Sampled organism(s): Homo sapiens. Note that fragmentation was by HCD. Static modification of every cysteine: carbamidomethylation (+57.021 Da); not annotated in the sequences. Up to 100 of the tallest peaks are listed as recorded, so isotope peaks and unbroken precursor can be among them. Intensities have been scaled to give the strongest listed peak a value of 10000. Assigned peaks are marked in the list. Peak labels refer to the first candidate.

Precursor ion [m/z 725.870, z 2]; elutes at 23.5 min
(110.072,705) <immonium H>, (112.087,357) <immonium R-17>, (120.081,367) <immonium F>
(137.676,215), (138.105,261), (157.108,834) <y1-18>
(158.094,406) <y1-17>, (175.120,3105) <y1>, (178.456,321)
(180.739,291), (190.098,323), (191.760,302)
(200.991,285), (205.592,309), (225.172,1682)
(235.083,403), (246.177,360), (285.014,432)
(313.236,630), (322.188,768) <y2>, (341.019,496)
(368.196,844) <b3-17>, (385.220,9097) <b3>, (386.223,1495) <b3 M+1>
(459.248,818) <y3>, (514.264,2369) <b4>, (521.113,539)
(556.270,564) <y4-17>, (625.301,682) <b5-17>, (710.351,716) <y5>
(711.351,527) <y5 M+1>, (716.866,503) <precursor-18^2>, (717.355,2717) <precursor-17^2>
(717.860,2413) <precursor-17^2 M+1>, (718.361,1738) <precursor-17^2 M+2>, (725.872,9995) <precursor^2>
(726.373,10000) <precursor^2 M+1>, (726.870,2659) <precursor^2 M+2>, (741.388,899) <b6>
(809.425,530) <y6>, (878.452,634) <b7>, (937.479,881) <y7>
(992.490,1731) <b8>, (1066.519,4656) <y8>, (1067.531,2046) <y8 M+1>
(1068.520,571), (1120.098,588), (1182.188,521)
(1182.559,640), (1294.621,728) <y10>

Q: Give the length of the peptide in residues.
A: The peptide is 11 residues long.

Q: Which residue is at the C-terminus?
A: Arginine [R].

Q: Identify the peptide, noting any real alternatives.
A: {"RIDEQVHNHFR": "99%"}